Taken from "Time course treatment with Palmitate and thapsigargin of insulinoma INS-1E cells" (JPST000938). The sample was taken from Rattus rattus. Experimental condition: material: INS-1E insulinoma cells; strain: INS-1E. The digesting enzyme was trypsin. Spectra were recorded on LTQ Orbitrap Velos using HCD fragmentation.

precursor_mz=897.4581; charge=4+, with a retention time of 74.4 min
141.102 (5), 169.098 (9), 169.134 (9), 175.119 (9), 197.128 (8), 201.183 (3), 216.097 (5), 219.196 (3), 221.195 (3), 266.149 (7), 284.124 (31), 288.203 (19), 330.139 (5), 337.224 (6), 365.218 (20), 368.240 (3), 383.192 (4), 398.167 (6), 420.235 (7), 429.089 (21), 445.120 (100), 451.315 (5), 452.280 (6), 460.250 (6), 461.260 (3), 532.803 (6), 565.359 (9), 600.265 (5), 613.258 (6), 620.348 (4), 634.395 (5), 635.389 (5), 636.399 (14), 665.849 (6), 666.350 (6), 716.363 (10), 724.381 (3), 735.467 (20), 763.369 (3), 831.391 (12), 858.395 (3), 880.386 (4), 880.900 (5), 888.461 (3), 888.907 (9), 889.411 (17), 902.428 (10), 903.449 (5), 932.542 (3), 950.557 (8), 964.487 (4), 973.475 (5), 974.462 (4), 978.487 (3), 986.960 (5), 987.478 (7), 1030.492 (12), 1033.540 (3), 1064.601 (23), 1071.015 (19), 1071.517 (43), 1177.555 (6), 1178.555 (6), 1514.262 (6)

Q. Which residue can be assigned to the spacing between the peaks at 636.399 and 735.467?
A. The interval measures 99.068 and matches valine (V), residue mass 99.068.

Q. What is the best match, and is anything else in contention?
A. [+304.2054]-FLAVSQNPADVPAPVPTGSQEFGAADQQGDLR
Confidence: 0.99
Next best: n/a

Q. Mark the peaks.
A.
y1+ 175.119
int. PAP 266.149
int. PAD 284.124
y2+ 288.203
int. SQN 330.139
int. VPAP 365.218
int. PADV 383.192
int. NPAD 398.167
b1+ 452.280
y4+ 460.250
y4+ 13C 461.260
b2+ 565.359
int. PTGSQE 600.265
b3+ 636.399
y6+ 716.363
b4+ 735.467
y7+ 831.391
y17-NH3++ 880.386
y17-NH3++ 13C 880.900
y17++ 888.907
y17++ 13C 889.411
y8+ 902.428
b6-H2O+ 932.542
b6+ 950.557
y9+ 973.475
y19++ 986.960
y19++ 13C 987.478
y10+ 1030.492
b7+ 1064.601
y21++ 1071.015
y21++ 13C 1071.517
y11+ 1177.555
y11+ 13C 1178.555

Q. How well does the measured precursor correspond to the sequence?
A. Theoretical m/z 897.4574; mass error +0.7 ppm.

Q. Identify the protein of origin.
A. Golgin subfamily A member 2 (Golga2, Q62839, Rattus norvegicus), residues 899 to 930.

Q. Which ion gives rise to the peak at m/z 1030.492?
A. m/z 1030.492 is due to y10+, that is, the last 10 residues (GAADQQGDLR), charge 1+.